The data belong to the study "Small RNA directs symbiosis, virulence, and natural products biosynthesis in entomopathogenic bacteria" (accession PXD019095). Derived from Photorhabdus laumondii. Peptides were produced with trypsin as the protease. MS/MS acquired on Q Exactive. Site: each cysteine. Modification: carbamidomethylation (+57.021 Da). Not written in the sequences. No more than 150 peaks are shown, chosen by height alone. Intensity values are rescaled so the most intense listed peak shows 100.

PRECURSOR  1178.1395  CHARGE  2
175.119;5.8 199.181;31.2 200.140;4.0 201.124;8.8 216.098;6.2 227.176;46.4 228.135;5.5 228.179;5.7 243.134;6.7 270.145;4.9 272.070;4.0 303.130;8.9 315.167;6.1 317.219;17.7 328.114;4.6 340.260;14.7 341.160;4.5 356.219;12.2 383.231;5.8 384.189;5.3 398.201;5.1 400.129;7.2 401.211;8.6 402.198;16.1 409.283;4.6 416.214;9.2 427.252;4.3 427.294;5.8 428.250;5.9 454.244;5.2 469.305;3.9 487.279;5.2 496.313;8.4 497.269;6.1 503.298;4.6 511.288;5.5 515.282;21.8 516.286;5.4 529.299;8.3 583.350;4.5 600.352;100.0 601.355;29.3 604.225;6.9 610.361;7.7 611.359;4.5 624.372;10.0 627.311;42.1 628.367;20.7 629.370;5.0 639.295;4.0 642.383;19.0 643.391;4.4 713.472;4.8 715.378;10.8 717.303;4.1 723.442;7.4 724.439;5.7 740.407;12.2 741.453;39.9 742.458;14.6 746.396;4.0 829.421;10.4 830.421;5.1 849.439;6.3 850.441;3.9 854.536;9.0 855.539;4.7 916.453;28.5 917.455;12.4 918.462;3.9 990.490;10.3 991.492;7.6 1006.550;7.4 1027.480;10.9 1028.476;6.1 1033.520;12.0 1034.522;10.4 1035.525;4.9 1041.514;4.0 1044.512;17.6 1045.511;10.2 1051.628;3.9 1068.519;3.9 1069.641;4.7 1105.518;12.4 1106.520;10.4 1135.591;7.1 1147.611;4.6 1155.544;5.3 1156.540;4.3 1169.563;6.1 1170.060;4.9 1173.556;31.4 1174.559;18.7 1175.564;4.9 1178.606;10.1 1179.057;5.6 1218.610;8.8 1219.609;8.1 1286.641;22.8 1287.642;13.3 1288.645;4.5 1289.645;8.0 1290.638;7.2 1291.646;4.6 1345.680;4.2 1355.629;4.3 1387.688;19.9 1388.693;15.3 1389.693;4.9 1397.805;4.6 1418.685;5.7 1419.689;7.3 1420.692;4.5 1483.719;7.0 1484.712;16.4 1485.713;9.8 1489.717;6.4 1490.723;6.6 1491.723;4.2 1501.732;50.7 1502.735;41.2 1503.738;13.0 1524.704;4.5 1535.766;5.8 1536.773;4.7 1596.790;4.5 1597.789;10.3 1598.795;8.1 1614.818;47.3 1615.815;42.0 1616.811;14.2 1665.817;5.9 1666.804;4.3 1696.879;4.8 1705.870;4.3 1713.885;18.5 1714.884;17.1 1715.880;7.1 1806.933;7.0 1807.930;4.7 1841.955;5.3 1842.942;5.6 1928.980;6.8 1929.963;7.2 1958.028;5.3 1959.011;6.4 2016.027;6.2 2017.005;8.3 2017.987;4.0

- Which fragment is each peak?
  199.181 = a(2)+ | 200.140 = internal QV-CO | 201.124 = internal IS | 216.098 = internal SQ | 227.176 = b(2)+ | 228.135 = internal QV | 228.179 = b(2)+ 13C | 243.134 = internal LE | 303.130 = internal SSQ | 315.167 = internal SQV | 317.219 = y(3)+ | 340.260 = b(3)+ | 341.160 = internal PWG | 402.198 = internal SSQV | 409.283 = b(4)-H2O+ | 416.214 = internal ISSQ | 427.294 = b(4)+ | 428.250 = internal SQVI | 454.244 = internal PWGI | 496.313 = b(5)-H2O+ | 503.298 = y(4)+ | 600.352 = y(5)+ | 601.355 = y(5)+ 13C | 624.372 = b(6)-H2O+ | 642.383 = b(6)+ | 643.391 = b(6)+ 13C | 715.378 = y(6)+ | 723.442 = b(7)-H2O+ | 724.439 = b(7)-H2O+ 13C | 741.453 = b(7)+ | 742.458 = b(7)+ 13C | 829.421 = y(7)+ | 830.421 = y(7)+ 13C | 854.536 = b(8)+ | 855.539 = b(8)+ 13C | 916.453 = y(8)+ | 917.455 = y(8)+ 13C | 918.462 = y(8)+ 13C2 | 1027.480 = y(9)-NH3+ | 1028.476 = y(9)-NH3+ 13C | 1044.512 = y(9)+ | 1045.511 = y(9)+ 13C | 1155.544 = y(10)-H2O+ | 1156.540 = y(10)-H2O+ 13C | 1173.556 = y(10)+ | 1174.559 = y(10)+ 13C | 1175.564 = y(10)+ 13C2 | 1286.641 = y(11)+ | 1287.642 = y(11)+ 13C | 1288.645 = y(11)+ 13C2 | 1387.688 = y(12)+ | 1388.693 = y(12)+ 13C | 1389.693 = y(12)+ 13C2 | 1483.719 = y(13)-H2O+ | 1484.712 = y(13)-NH3+ | 1485.713 = y(13)-NH3+ 13C | 1501.732 = y(13)+ | 1502.735 = y(13)+ 13C | 1503.738 = y(13)+ 13C2 | 1597.789 = y(14)-NH3+ | 1598.795 = y(14)-NH3+ 13C | 1614.818 = y(14)+ | 1615.815 = y(14)+ 13C | 1616.811 = y(14)+ 13C2 | 1713.885 = y(15)+ | 1714.884 = y(15)+ 13C | 1715.880 = y(15)+ 13C2 | 1841.955 = y(16)+ | 1842.942 = y(16)+ 13C | 1928.980 = y(17)+ | 1929.963 = y(17)+ 13C

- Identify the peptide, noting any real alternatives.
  {"LIISSQVINTLEQSNDPWGIK": "high"}

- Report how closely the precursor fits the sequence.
  The computed m/z is 1178.1314; the error is therefore +6.9 ppm.

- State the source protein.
  PAS domain-containing protein (GPY51_04690, A0A6L9JNA1), residues 5 to 25.